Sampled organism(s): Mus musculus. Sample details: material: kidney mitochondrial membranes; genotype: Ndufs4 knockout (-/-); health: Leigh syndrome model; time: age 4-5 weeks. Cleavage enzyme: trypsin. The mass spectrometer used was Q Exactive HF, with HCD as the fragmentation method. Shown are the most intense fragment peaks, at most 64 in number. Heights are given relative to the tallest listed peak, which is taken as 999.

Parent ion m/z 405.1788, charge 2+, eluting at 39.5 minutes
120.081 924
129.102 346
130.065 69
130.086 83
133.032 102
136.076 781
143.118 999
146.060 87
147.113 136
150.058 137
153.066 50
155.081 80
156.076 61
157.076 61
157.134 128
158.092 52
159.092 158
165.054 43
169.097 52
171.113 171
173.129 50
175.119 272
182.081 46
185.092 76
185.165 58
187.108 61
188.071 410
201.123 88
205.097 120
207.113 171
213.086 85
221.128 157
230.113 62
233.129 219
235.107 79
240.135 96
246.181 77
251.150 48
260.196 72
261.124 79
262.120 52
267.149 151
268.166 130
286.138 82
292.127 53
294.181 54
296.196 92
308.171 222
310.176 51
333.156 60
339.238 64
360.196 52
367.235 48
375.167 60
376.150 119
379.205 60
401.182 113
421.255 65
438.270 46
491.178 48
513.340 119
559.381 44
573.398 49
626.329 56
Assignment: unidentified
Measured neutral mass: 808.343 Da